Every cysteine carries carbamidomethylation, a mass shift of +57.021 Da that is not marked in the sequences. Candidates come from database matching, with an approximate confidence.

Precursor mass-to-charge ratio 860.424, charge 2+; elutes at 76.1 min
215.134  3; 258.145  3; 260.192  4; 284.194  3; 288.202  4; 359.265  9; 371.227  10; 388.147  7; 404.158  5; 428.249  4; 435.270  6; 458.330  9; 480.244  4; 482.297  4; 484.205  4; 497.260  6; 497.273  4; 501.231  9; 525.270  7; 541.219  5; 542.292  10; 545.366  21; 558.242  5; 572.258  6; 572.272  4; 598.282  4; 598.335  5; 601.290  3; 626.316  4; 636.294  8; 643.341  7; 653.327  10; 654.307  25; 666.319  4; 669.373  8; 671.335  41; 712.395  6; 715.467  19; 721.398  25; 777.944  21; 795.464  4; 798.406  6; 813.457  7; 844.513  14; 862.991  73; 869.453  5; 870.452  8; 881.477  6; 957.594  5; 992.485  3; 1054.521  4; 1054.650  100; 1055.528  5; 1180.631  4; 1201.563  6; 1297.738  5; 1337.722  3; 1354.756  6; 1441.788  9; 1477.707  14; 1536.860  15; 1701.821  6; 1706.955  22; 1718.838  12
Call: EIYLM(+15.99)NAAEAYFLR
Posterior probability: 90%
Formula: C79H118N18O23S; Calculated mass: 1718.8338 Da; Backbone bonds with an ion: 9 of 13; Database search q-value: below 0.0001; From protein: Susd and RagB outer membrane lipoprotein (SAMN05444388_10227, A0A1M5IBB6); Residues: 344-357; Organism: Flavobacterium johnsoniae; Neutral mass: 1718.833 Da; Stretches of unproven order: E1-I2, Y3-L4, N6-A7, L13-R14
Fragment ions: 288.202 -> y2; 435.270 -> y3; 598.335 -> y4; 601.290 -> y10++; 666.319 -> b5; 669.373 -> y5; 798.406 -> y6; 869.453 -> y7; 1054.521 -> y9; 1055.528 -> y9 isotope; 1201.563 -> y10; 1477.707 -> y12

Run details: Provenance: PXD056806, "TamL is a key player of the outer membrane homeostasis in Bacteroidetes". Origin (species): Flavobacterium johnsoniae. Sample details: medium: CYE medium. Cleavage enzyme: trypsin. Mass spectrometer: timsTOF Pro.